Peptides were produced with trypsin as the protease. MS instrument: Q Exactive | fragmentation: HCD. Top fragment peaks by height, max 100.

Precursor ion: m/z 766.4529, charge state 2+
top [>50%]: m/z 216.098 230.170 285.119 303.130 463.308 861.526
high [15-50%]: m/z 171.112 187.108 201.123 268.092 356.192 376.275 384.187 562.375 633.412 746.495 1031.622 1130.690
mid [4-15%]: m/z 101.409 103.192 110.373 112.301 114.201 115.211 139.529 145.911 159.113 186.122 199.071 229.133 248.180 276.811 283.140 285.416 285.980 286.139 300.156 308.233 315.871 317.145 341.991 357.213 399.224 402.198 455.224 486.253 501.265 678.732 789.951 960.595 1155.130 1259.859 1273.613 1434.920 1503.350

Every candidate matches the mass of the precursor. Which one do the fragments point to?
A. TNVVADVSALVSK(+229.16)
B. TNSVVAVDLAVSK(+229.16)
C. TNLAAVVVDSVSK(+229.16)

Option: B; peptide: TNSVVAVDLAVSK(+229.16). Matching the b and y ions to the spectrum gives 5 for A, 13 for B and 4 for C.

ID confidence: 99%
Matched peaks: 159.11 int. SV-28, 171.11 int. VA, 187.11 int. SV, 199.07 b2-17, 216.10 b2, 230.17 intact tag, 285.12 b3-18, 286.14 int. AVD, 300.16 int. DLA, 303.13 b3, 357.21 int. SVVA, 376.28 y1, 384.19 b4-18, 399.22 int. AVDL, 402.20 b4, 463.31 y2, 501.27 b5, 562.38 y3, 633.41 y4, 746.50 y5, 861.53 y6, 960.60 y7, 1031.62 y8, 1130.69 y9